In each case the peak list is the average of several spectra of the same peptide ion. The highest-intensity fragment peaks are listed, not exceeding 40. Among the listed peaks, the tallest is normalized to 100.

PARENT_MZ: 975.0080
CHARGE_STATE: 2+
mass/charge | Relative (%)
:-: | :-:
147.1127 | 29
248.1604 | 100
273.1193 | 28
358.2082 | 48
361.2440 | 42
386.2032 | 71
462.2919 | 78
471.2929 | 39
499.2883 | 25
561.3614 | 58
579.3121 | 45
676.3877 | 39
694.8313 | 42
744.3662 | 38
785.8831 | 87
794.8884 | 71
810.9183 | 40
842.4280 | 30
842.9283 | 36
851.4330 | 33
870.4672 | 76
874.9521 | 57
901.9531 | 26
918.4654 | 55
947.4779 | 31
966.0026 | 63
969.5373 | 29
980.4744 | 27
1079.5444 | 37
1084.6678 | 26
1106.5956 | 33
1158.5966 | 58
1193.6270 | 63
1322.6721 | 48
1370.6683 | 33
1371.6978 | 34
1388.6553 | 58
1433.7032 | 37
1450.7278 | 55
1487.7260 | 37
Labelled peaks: 248.1604 y2 | 785.8831 b15-H2O++ | 462.2919 y4 | 870.4672 y7 | 386.2032 b5 | 794.8884 b15++ | 966.0026 precursor-H2O++ | 1193.6270 y10 | 561.3614 y5 | 1388.6553 b13 | 874.9521 y16++ | 1450.7278 y12 | 918.4654 y17++ | 358.2082 a5 | 1322.6721 y11 | 361.2440 y3 | 694.8313 b13++ | 810.9183 y14++ | 471.2929 a6 | 676.3877 y6 | 744.3662 b14++ | 1079.5444 b11 | 1487.7260 b14 | 1433.7032 y12-NH3 | 842.9283 b16-H2O++ isotope | 1106.5956 y9 | 851.4330 b16++ | 842.4280 b16-H2O++ | 147.1127 y1 | 969.5373 y8 | 273.1193 int SGAG | 980.4744 b10 | 901.9531 b17++ | 499.2883 b6
Match: ISGAGIQESHVH(+57.02)DVTITK
Assignment confidence: secure, 98%
Theoretical neutral mass: 1948.0014 Da | Order taken from the database: G3-A4

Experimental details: Material from Escherichia coli was analysed. The method of fragmentation was HCD.